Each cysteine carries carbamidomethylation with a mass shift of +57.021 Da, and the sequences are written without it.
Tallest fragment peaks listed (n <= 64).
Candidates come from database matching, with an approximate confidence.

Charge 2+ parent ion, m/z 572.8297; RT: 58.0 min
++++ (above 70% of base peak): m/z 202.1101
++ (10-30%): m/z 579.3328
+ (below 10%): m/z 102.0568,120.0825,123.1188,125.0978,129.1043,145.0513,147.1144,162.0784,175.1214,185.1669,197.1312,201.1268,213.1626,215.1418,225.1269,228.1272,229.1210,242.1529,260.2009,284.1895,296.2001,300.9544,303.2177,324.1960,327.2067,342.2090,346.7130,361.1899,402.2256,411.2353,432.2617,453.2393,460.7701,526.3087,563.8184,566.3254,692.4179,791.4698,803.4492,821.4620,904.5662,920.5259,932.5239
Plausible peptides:
  (-17.03)-QLVELFEKR: very strong, 99%
Modifications: cyclisation to pyroglutamate on the N-terminus
Chemical formula: C53H85N13O15
Calculated monoisotopic mass: 1143.6288 Da
Bonds covered: 7 of 8
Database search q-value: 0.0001
From protein: Chorismate mutase (CKN69_04955, A0A5F0MFP6)
Residues: 15-23
Taxon: Carnobacterium divergens
Precursor neutral mass: 1143.645 Da
Order taken from the database: Q1-L2
Peak annotations: y1 (175.1214), y2 (303.2177), y3 (432.2617), y4 (579.3328), y5 (692.4179), y5^2 (346.7130), y6 (821.4620), y6^2 (411.2353), y7 (920.5259), y7^2 (460.7701), b2 (225.1269), b3 (324.1960), b4 (453.2393), b5 (566.3254), y6-H2O (803.4492), y6-H2O^2 (402.2256), a2 (197.1312), a3 (296.2001), parent-H2O^2 (563.8184), int LVE (342.2090), imm(E) (102.0568), imm(F) (120.0825)

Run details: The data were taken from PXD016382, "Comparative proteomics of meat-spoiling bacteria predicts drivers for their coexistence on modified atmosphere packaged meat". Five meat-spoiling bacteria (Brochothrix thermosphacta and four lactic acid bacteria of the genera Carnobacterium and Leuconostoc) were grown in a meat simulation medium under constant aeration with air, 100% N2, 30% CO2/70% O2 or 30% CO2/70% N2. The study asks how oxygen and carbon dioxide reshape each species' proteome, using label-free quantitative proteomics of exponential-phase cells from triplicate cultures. Sample conditions: material: bacterial cells; medium: meat simulation medium; time: exponential growth phase. The proteins underwent trypsin digestion. The instrument in this experiment was Q Exactive HF-X; ions were fragmented by HCD.